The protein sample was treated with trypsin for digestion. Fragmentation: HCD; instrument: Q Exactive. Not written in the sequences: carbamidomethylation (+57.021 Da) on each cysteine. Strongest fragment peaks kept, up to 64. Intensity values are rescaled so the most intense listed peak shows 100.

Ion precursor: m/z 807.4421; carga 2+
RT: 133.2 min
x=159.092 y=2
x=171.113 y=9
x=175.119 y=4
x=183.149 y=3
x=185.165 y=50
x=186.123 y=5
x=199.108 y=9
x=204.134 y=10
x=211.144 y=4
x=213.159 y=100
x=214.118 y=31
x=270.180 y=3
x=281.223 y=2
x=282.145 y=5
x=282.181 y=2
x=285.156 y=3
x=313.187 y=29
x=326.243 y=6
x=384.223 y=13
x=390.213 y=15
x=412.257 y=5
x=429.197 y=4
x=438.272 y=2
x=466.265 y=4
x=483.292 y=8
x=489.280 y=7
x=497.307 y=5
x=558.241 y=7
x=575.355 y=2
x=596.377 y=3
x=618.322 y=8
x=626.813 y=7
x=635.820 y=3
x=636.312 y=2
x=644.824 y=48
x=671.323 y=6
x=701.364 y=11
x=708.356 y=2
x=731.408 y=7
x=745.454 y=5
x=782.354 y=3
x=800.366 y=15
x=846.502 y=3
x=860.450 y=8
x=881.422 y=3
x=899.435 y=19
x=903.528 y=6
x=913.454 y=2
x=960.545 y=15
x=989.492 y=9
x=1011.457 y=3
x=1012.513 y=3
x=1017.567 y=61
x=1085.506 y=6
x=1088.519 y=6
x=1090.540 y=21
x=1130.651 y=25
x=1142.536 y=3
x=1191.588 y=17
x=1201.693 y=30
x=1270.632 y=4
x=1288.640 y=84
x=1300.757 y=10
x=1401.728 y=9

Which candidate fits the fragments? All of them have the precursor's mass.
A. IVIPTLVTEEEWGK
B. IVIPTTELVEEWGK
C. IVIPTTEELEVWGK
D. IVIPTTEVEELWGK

Answer: C
Matched b and y ions per candidate: 10 for A, 12 for B, 15 for C and 12 for D.

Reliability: 99%
Peak identities: b_2 (213.159), y_11 (1288.640), a_2 (185.165), y_11 2+ (644.824), y_9 (1090.540), y_10 (1191.588), y_3 (390.213), y_12 2+ (701.364), y_2 (204.134), y_12 (1401.728), y_8 (989.492), internal-PT (199.108), internal-PT-CO (171.113), y_7 (860.450), y_5 (618.322), internal-PTTEE (558.241), y_4 (489.280), y_6 (731.408), b_3 (326.243), internal-PTTEEL (671.323), y_2-H2O (186.123), internal-PTTE (429.197), y_11-H2O (1270.632), internal-IP (211.144), y_11-H2O 2+ (635.820), internal-IP-CO (183.149), imm(W) (159.092), y_11-NH3 2+ (636.312)
Probable co-eluting peptide: VNVVAIGGGTGLSSLLR/2 at m/z 806.97, with y_1 (175.119), b_2 (214.118), b_3 (313.187), b_4 (412.257), b_5 (483.292), b_6 (596.377), y_7 (745.454), y_8 (846.502), y_9 (903.528), y_10 (960.545), y_11 (1017.567), y_12 (1130.651), y_13 (1201.693), y_14 (1300.757)